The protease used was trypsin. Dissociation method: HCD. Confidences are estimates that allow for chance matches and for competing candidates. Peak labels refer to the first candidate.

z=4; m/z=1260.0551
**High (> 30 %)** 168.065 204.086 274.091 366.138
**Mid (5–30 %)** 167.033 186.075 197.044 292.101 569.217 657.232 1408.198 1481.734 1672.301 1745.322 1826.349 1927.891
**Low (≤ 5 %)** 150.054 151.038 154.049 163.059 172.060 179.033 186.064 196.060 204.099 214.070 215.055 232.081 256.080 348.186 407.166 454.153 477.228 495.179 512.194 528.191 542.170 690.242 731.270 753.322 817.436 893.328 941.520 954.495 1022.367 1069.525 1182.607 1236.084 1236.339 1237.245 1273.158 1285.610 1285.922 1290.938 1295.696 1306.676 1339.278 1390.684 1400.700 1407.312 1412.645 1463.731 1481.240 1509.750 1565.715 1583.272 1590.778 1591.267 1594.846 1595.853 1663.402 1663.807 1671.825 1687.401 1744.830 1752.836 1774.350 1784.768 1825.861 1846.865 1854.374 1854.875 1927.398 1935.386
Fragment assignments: y3 +NSK (348.186), y4 +E (477.228), y7 +NLL (817.436), y8 +H (954.495), y9 +D (1069.525), y10 +L (1182.607), y11 +I (1295.696), y13 +WL (1594.846), oxonium HexNAc-2H2O (168.065), oxonium HexNAc-H2O (186.075), oxonium HexNAc (204.086), oxonium NeuAc-H2O (274.091), oxonium NeuAc (292.101), oxonium HexHexNAc (366.138), oxonium HexHexNAcFuc (512.194), oxonium Hex2HexNAc (528.191), oxonium HexHexNAcNeuAc (657.232), Y0(2+) (1306.676), Y1(2+) (1408.198), Y1+Fuc(2+) (1481.240), Y2(2+) (1509.750), Y3(2+) (1590.778), Y5(2+) (1752.836), Y3(2+) isotope (1591.267), y13 isotope (1595.853)
Proposed sequence: AFEN(+2424.87)VTDLQWLILDHNLLENSK - 0.90
Precursor error: -0.8 ppm
Share of listed intensity explained: 74%
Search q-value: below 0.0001
Neutral mass: 5036.191 Da